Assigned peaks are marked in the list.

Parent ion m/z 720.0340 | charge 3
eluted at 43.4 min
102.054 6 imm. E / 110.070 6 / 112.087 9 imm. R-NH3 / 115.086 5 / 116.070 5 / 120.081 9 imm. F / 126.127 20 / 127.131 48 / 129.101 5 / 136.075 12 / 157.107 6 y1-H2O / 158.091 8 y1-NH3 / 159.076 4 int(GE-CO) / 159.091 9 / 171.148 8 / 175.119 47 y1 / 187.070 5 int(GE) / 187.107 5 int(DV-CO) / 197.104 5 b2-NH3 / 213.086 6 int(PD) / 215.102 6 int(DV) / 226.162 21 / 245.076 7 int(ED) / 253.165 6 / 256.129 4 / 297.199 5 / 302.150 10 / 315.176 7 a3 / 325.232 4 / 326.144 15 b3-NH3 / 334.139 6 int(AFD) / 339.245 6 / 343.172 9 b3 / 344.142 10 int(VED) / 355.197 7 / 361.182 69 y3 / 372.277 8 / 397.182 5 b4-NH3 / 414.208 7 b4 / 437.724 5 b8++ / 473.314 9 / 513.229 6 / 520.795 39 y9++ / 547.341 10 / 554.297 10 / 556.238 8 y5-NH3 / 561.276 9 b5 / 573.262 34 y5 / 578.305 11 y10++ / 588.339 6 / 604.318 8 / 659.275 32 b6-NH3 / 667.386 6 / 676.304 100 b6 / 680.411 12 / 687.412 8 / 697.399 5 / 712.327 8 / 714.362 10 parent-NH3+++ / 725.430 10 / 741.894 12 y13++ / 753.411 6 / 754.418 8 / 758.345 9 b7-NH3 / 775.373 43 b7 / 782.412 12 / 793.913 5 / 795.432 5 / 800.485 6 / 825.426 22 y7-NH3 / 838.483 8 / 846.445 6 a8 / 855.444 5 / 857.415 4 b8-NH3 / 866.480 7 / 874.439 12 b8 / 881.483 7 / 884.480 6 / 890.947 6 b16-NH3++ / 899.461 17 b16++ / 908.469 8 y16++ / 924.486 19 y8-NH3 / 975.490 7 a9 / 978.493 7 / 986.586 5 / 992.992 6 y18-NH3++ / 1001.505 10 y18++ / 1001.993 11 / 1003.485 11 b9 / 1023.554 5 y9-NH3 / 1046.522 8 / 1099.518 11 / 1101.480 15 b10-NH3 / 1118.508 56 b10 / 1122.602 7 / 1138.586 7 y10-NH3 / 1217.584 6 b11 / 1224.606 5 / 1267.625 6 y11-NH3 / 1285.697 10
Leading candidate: RGEAFDVVEDVVLRPDGER (confidence 99%)
Modified residues: none; Calculated mass: 2157.0814 Da; Precursor error: -0.6 ppm; Matched intensity: 65%; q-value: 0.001; Protein match: NUDIX hydrolase (KCV87_11880, A0AA45LB07); Protein positions: 25-43; Neutral mass: 2157.080 Da

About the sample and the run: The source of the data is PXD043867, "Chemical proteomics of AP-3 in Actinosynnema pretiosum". The biological source of the sample is Actinosynnema pretiosum. Sample conditions: strain: ATCC 31280; material: mycelium cell lysate; genotype: wild type; extract: photoaffinity probe pull-down, streptavidin enrichment; tmt mix: dead-YNE control probe (126) and QG-YNE AP-3 probe (127). Proteins were digested with trypsin. Acquired on Orbitrap Fusion Lumos with HCD.